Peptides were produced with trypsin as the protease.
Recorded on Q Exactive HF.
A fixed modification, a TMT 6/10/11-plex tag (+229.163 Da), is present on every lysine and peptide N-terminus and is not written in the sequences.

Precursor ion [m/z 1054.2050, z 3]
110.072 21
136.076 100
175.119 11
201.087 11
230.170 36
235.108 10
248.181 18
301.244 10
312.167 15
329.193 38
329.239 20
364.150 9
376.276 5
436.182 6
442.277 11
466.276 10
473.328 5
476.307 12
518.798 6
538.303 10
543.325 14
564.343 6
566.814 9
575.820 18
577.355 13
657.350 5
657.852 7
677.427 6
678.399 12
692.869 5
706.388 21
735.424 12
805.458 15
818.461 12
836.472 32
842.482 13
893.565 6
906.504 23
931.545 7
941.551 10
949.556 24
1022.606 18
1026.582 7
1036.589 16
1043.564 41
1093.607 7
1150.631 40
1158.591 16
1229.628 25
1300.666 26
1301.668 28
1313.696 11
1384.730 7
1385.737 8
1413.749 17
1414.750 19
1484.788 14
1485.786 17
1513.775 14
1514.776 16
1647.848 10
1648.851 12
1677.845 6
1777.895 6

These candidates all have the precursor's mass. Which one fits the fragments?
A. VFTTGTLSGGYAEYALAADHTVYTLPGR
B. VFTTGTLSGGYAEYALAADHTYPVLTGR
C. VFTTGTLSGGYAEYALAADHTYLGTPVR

The answer is A, VFTTGTLSGGYAEYALAADHTVYTLPGR. In terms of matched b and y ions, the counts are 27 for A, 24 for B and 23 for C.

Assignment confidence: 0.99
Fragment ions: 110.07 = Imm-H, 136.08 = Imm-Y, 175.12 = y1, 201.09 = int. AE, 230.17 = whole tag, 235.11 = int. YA, 301.24 = a1, 312.17 = y3-17, 329.19 = y3, 329.24 = b1, 364.15 = int. YAE, 442.28 = y4, 476.31 = b2, 543.33 = y5, 577.36 = b3, 678.40 = b4, 706.39 = y6, 735.42 = b5, 805.46 = y7, 818.46 = b6-18, 836.47 = b6, 906.50 = y8, 931.55 = b7-18, 949.56 = b7, 1036.59 = b8, 1043.56 = y9, 1093.61 = b9, 1150.63 = b10, 1158.59 = y10, 1229.63 = y11, 1300.67 = y12, 1301.67 = y12+i, 1313.70 = b11, 1384.73 = b12, 1385.74 = b12+i, 1413.75 = y13, 1414.75 = y13+i, 1484.79 = y14, 1485.79 = a13, 1513.78 = b13, 1514.78 = b13+i, 1647.85 = y15, 1648.85 = y15+i